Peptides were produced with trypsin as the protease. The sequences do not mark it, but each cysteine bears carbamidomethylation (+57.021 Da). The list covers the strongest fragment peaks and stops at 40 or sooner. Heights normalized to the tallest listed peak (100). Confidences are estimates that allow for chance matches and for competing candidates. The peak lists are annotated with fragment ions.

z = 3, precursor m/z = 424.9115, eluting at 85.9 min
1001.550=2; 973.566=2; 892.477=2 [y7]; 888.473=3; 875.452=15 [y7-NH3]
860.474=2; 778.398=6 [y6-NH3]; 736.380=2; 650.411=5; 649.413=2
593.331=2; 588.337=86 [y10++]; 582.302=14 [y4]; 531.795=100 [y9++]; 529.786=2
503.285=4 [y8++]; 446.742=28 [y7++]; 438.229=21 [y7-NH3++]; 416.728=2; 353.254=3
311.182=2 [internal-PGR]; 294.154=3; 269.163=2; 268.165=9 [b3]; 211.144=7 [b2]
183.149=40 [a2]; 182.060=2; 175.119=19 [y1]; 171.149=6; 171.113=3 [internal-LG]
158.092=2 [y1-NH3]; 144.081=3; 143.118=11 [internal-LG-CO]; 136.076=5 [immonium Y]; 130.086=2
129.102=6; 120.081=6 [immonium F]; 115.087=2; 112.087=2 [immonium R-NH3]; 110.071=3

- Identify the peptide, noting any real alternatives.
  PLGLPGRPFYR
Certainty: 99%

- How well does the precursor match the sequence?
  Computed m/z 424.9119, giving -0.9 ppm error.

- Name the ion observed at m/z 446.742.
  Ion y7++ is the peak at m/z 446.742: the last 7 residues (PGRPFYR), charge 2+.